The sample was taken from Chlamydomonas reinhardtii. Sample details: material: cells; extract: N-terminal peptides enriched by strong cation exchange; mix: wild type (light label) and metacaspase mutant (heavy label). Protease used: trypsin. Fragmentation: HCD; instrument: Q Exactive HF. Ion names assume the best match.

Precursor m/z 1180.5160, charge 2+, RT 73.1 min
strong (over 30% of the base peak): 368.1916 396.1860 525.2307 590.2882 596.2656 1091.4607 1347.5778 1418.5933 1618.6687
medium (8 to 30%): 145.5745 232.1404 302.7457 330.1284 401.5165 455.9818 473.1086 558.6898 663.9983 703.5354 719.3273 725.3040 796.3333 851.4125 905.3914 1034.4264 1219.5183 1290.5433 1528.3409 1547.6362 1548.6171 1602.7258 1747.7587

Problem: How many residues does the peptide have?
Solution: Length: 24 residues.

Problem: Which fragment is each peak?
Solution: 232.1404 y2, 590.2882 y6, 719.3273 y7, 905.3914 y9, 1034.4264 y10, 1091.4607 y11, 1219.5183 y12, 1290.5433 y13, 1347.5778 y14, 1418.5933 y15, 1547.6362 y16, 1618.6687 y17, 1747.7587 y18, 396.1860 b4-NH3, 525.2307 b5-NH3, 596.2656 b6-NH3, 725.3040 b7-NH3, 796.3333 b8-NH3, 330.1284 EAE internal

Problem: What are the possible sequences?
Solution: QQGVEAEAEAGAQGEGEEPSSSGR (0.99)